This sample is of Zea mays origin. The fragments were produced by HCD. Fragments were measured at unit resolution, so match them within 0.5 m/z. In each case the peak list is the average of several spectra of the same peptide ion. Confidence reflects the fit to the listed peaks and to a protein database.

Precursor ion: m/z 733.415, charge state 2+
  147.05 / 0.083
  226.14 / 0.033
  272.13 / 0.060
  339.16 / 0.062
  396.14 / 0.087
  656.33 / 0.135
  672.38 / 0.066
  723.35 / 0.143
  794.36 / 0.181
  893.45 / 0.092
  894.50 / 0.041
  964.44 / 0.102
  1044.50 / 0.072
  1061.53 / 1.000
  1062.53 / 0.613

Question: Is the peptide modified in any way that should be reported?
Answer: No reportable modification.

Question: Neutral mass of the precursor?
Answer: Applying (m/z − 1.00728) × 2 yields 1464.815 Da.

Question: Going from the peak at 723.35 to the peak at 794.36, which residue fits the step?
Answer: The spacing comes out at 71.01. That corresponds to alanine (A), residue mass 71.04.

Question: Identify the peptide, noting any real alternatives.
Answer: YLKPAVAGFLMQK (0.99)

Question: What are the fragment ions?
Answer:
- 147.05: y(1)
- 723.35: y(6)
- 794.36: y(7)
- 893.45: y(8)
- 964.44: y(9)
- 1061.53: y(10)
- 672.38: b(6)
- 1044.50: y(10)-NH3
- 894.50: y(8) 13C
- 1062.53: y(10) 13C

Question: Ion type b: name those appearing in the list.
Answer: b6.

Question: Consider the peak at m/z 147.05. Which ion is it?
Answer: m/z 147.05 corresponds to y(1), i.e. the last residue (K), charge 1+.